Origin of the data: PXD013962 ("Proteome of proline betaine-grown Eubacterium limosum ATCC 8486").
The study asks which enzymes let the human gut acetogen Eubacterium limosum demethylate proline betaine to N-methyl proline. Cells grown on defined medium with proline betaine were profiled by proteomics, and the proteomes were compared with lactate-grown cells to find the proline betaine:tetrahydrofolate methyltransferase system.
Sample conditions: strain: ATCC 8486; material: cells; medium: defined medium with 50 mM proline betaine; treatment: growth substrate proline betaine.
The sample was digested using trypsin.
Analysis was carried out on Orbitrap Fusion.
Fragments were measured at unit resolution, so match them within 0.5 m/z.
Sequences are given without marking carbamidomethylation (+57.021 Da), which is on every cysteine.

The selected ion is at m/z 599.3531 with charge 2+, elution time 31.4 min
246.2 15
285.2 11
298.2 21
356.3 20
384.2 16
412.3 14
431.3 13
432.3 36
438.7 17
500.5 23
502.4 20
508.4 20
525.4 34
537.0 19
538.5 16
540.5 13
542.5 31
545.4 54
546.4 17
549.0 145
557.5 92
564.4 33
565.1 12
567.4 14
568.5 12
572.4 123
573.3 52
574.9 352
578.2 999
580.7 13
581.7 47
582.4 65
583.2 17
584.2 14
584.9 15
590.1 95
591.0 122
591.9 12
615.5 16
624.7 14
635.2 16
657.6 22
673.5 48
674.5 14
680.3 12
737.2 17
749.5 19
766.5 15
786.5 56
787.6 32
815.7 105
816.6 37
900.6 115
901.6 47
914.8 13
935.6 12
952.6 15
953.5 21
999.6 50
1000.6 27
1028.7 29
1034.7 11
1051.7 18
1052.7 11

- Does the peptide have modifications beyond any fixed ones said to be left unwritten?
  None to report.

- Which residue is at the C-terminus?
  The residue is lysine (K).

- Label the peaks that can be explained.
  b(3): 298.2
y(3): 432.3
y(8)++: 500.5
b(5): 525.4
y(4): 545.4
y(4) M+1: 546.4
y(9)++: 549.0
prec-H2O++: 590.1
y(5): 673.5
y(5) M+1: 674.5
y(6): 786.5
y(6) M+1: 787.6
y(7): 900.6
y(7) M+1: 901.6
y(8): 999.6
y(8) M+1: 1000.6

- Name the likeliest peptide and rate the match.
  TPVNLQLWVK
Estimated confidence: 0.99

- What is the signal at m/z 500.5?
  The ion y(8)++ gives the peak at m/z 500.5; it corresponds to the last 8 residues (VNLQLWVK), charge 2+.